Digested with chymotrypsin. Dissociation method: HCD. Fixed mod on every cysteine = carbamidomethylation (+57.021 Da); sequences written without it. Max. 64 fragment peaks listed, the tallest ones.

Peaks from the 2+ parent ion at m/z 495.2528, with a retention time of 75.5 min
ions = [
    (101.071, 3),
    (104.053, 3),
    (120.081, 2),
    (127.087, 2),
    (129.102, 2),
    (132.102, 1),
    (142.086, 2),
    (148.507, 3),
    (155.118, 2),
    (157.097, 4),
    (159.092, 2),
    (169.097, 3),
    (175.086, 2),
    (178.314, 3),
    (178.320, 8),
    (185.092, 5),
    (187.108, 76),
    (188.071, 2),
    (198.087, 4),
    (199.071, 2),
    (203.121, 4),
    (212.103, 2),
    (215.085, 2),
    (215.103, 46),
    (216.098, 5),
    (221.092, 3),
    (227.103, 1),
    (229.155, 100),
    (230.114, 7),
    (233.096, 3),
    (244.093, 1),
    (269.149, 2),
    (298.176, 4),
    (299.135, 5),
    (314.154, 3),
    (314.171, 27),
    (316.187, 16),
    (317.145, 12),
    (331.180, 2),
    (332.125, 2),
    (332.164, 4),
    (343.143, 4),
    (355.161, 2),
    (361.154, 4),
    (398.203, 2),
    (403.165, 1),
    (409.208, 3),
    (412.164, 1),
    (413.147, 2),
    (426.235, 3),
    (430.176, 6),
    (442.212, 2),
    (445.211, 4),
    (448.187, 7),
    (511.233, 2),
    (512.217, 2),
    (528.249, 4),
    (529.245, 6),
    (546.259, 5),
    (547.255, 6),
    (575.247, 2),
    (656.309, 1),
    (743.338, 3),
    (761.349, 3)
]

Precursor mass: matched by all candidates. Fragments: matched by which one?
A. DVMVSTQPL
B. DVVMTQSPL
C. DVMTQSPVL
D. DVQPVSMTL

Answer: B
Ion types: b and y; matched: 5 for A, 8 for B, 3 for C and 2 for D.

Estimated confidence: confident
Fragment matches: Q immonium (101.071) | M immonium (104.053) | y1 (132.102) | int. SP-CO (157.097) | int. SP (185.092) | a2 (187.108) | int. QS-H2O (198.087) | int. TQ-H2O (212.103) | int. MT-H2O (215.085) | b2 (215.103) | int. QS (216.098) | y2 (229.155) | int. TQ (230.114) | int. MT (233.096) | y3-H2O (298.176) | int. TQS-H2O (299.135) | int. VMT-H2O (314.154) | b3 (314.171) | y3 (316.187) | int. TQS (317.145) | int. VMT (332.164) | int. MTQ-H2O (343.143) | int. MTQ (361.154) | y4-H2O (426.235) | b4 (445.211) | int. MTQS (448.187) | b5-H2O (528.249) | b5 (546.259) | b6-H2O (656.309) | b7-H2O (743.338) | b7 (761.349)